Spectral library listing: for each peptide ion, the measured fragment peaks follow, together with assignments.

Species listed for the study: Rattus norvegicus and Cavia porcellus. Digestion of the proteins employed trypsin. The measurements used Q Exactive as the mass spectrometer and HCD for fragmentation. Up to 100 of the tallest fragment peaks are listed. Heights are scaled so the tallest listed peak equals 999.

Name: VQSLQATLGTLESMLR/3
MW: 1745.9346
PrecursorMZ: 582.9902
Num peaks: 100
121.085 73
129.103 361
130.087 133
136.076 497
143.118 136 int LG-CO
147.113 150
155.082 94 int AT-H2O
157.134 124
158.093 170 y1-NH3
159.077 77 int GT
169.134 72
171.113 96 int LG
173.093 86 int AT
173.129 321 int SL-CO
175.120 788 y1
183.077 93
183.114 106 int SL-H2O
183.150 93
185.130 95
185.166 74
187.145 323 int TL-CO
194.082 98
197.130 120 int TL-H2O
198.089 72 int QS-H2O
199.072 93
199.181 187
200.103 113 int QA
200.140 93 a2
201.087 74
201.124 277 int SL
211.108 219 b2-NH3
211.145 80
215.141 234 int TL
216.099 75 int QS
217.137 93
219.081 133 int SM
219.114 72
226.156 129
226.181 99
227.177 97
228.135 419 b2
229.119 71
242.151 183 int LQ
243.133 124 int LE
244.167 84
249.161 250
254.151 227
266.151 90
268.167 103
271.177 226 y2-NH3
272.164 98
277.156 175
283.140 129
288.205 193 y2
294.147 78
297.157 156 b3-H2O
300.157 72
311.172 138 int QSL-H2O
312.157 79
315.167 177 b3
324.219 73
329.182 192 int QSL
330.114 82
332.165 128 int SML
355.696 94
360.200 88
371.220 198
400.223 84 int SLQA
410.244 132 b4-H2O
419.245 125 y3
428.252 80 b4
435.274 135
439.231 75
440.217 92
444.738 80 y8-H2O^2
483.260 72
488.268 75 y4-H2O
506.278 896 y4
550.300 106
556.308 92 b5
585.327 88
587.325 75 y11-H2O^2
611.318 71
617.307 206 y5-H2O
635.321 999 y5
663.390 152
710.390 141 b7-H2O
748.404 464 y6
776.471 117
849.453 249 y7
862.444 77
888.464 463 y8-H2O
889.559 113
906.475 924 y8
975.502 80
993.480 93
1001.554 161 y9-H2O
1019.558 207 y9
1102.594 175 y10-H2O
1173.641 143 y11-H2O
Posterior probability: 99%

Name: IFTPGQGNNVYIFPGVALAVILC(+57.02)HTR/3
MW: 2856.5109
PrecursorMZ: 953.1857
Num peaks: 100
197.129 149
199.109 107 int TP
200.103 226
201.124 112
211.145 167
215.140 81
217.135 92 int FP-CO
226.120 137
226.155 253
227.103 96
228.135 90 int GVA
233.130 80
233.166 299 a2
235.119 131
242.152 78
244.167 95
245.130 77 int FP
249.123 113 int FT
249.161 77
254.151 431 int PGV
261.161 299 b2
268.166 102
276.167 85 y2
283.142 221 int PGQ
284.198 81 int VAL
297.194 144
298.099 83 int C(+57.02)H
302.150 139 int FPG
313.188 213
325.188 412 int PGVA
362.209 78 b3
373.224 92
380.172 86
381.251 77
410.279 99
413.225 148 y3
438.273 95 int PGVAL
454.207 111 int PGQGN
509.311 115 int PGVALA
551.220 175
568.248 162 int PGQGNN
573.257 369 y4
608.379 86
622.301 98
639.324 126
650.290 160
667.318 343
669.312 106 y5-NH3
686.345 510 y5
768.365 86
782.401 93 y6-NH3
799.429 645 y6
801.423 98
802.398 81
813.361 177
816.407 78
830.385 230
881.461 95 y7-NH3
898.500 710 y7
900.493 128
913.458 89
926.450 115
929.459 80 b9
931.435 98
941.494 188
943.473 349
951.487 87
969.534 999 y8
977.470 80
1010.509 79 b10-H2O
1011.505 99 b10-NH3
1027.513 75
1028.509 176 b10
1029.529 98
1031.541 115
1044.525 90
1045.525 92
1054.598 200
1073.521 112
1082.618 527 y9
1090.539 308
1091.526 193
1092.554 90
1135.569 103
1153.659 640 y10
1156.626 80
1173.578 104 b11-H2O
1174.572 120 b11-NH3
1191.598 148 b11
1192.575 115
1214.596 87
1244.612 121
1291.692 117 b24^2
1292.677 93
1304.657 93 b12
1309.756 192 y12
1406.802 960 y13
1553.868 307 y14
1666.957 84 y15
1830.011 128 y16
Posterior probability: 99%

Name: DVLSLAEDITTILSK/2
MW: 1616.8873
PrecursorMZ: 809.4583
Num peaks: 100
120.081 999
129.103 414 y1-H2O
130.087 132 y1-NH3
133.043 91
136.076 465
141.103 79
143.118 69
147.114 200 y1
157.134 92
158.093 83
159.077 74
169.098 106
171.114 93
173.093 66
173.129 325
175.120 417
183.114 143
183.150 179
185.092 62
185.129 94
185.165 80
187.072 78
187.109 900 a2
187.145 112
195.114 65
197.129 100
199.108 67
199.181 118
200.141 62
201.087 140
201.124 460
207.114 114
211.145 161
213.161 77
215.104 748 b2
215.140 114
216.102 84
226.119 151
227.104 84
227.176 109
228.135 71
229.118 155
233.166 63
234.146 198 y2
235.108 157
235.146 88
240.135 208
242.151 75
243.135 82
244.166 103
254.151 74 int SLA-H2O
258.146 83
261.160 76
263.140 79
268.167 79
272.163 106 int SLA
280.167 63
285.157 66
286.141 98
296.198 91
298.177 94
300.157 65
304.131 107
312.182 85
316.115 120 int AED
317.152 89
319.141 77
322.140 66
328.188 193 b3
339.205 65
340.188 121
341.186 65
347.232 171 y3
369.177 68
397.210 360 b4-H2O
413.205 84
415.221 85 b4
429.198 83 int LAED
460.315 87 y4
482.284 77
524.240 62
553.321 78
561.364 70 y5
595.271 80
610.347 227
614.292 64
655.329 65
662.418 135 y6
708.356 91
726.365 100
770.377 294
883.458 98
890.518 75 y8
970.489 108
1019.558 95 y9
1020.569 96 y9 13C
1057.523 200
1090.610 136 y10
1139.570 63
1243.624 75
Posterior probability: 99%

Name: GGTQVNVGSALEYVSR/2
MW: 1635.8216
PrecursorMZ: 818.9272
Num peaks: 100
120.081 421
127.087 116
129.066 93
129.103 600
130.087 159
136.076 635 imm(Y)
141.066 101
141.103 100
143.118 136
147.113 338
155.082 249
158.094 125 y1-NH3
159.077 124
159.092 122
169.098 122
169.134 166
170.061 86
171.076 136
171.114 169
173.093 85
173.129 133
175.120 651 y1
180.102 96
181.061 86
181.097 95
183.113 131
183.150 177
185.129 92
185.165 120
186.089 100
187.109 136
197.129 164
198.088 272 b3-H2O
199.109 104
200.140 185
201.125 262
211.145 127
212.104 306
213.088 93
214.120 159
215.114 177
215.140 160
216.098 141 b3
217.083 87
226.120 195
226.155 114
227.103 90
228.135 171
229.119 130
230.114 189
235.146 117
240.099 97
240.136 111
242.150 180
243.135 126
244.093 89
244.166 112
253.094 112
254.151 93
255.146 148
261.127 108
262.152 179 y2
267.109 97
272.173 167
297.121 93
302.150 128
311.171 86
325.152 114
326.147 221 b4-H2O
344.158 150 b4
357.179 219
366.179 132
380.194 112
397.223 88
398.208 98
408.186 102
524.288 459 y4
653.327 156 y5
689.326 220
692.331 90
738.401 103
768.438 160
779.371 109
802.404 120
834.478 104
837.444 177 y7
863.447 91
916.454 189
924.491 154 y8
936.478 168
964.490 101
981.504 999 y9
992.507 110
993.489 93
1063.530 222
1065.554 100
1080.591 276
1177.590 121 y11-NH3
1194.615 634 y11
1293.688 200 y12
Posterior probability: 99%

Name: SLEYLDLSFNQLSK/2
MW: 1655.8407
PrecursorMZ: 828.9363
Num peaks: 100
120.081 522 imm(F)
129.103 420 y1-H2O
130.087 127 y1-NH3
131.118 107
136.076 468 imm(Y)
147.113 203 y1
155.118 64
157.134 106
158.092 61
159.092 57
169.098 105
169.134 70
171.114 66
173.129 999 a2
175.120 289
183.114 90 b2-H2O
183.150 82
185.129 127
185.165 81
197.129 126
199.108 153
199.181 121
201.124 763 b2
207.113 77
212.104 69
213.088 81
213.160 91
214.156 78
215.140 115
216.099 57
217.082 62
219.150 58
225.099 73
225.124 136
226.084 84
226.119 82
226.155 120
227.103 186
227.177 148
228.135 62
229.118 110
233.166 195
234.146 130 y2
235.109 59
240.135 91
242.151 832
243.110 172
243.135 83
244.093 55
244.166 155
247.109 123
247.145 68
249.161 121
258.146 93
261.161 164
262.117 57
265.119 205
268.167 342
277.157 64
286.178 81
293.114 107
296.197 64
298.141 86
311.173 56
312.158 80 b3-H2O
330.167 341 b3
339.205 62
340.190 57
341.220 76
347.230 99 y3
355.236 458
356.195 56 int NQL
373.210 111
392.186 91 int YLD
458.262 78 y4-NH3
475.221 55 b4-H2O
475.285 66 y4
477.210 79 int SFNQ
485.241 75
496.291 119
513.318 199
572.306 59 y5-NH3
589.336 113 y5
592.290 74
676.389 103
698.329 70
719.327 71
736.407 103 y6
789.480 54
804.424 96
823.434 190 y7
832.416 157
876.502 78
933.521 257
936.513 101 y8
1004.560 143
1051.550 141 y9
1091.589 409
1190.660 212
1303.742 71
Posterior probability: 99%